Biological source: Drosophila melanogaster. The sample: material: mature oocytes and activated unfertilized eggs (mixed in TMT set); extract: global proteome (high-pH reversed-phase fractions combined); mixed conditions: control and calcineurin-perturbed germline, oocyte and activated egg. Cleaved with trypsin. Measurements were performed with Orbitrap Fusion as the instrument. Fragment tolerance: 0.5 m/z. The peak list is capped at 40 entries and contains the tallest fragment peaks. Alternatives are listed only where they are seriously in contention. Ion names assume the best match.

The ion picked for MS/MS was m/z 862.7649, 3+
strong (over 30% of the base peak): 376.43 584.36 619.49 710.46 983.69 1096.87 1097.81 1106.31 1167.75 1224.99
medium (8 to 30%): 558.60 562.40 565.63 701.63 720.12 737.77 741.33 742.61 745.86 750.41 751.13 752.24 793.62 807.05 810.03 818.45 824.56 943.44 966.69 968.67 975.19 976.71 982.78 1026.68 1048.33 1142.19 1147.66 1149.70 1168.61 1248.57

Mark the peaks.
376.43 y1, 562.40 y2, 584.36 b9^2+, 619.49 y3, 701.63 y10-H2O^2+, 710.46 y10^2+, 742.61 b5, 745.86 y11^2+, 750.41 y4, 793.62 y12-H2O^2+, 966.69 b7-NH3, 983.69 b7, 1096.87 b8, 1097.81 b8 isotope, 1106.31 b18^2+, 1147.66 y7, 1167.75 b9, 1168.61 b9 isotope, 1224.99 b10, 1248.57 y8

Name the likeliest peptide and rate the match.
(tmt)-GIINDLQIAGNTS(ph)DDMGWK(tmt)
Estimated confidence: fairly high, 85%
Other candidates: (tmt)-GIINDLQIAGNT(ph)SDDMGWK(tmt) (very low, 15%)
Localization is not certain.

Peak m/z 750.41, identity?
m/z 750.41 corresponds to y4, i.e. the last 4 residues (MGWK), charge 1+.

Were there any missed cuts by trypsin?
None were missed.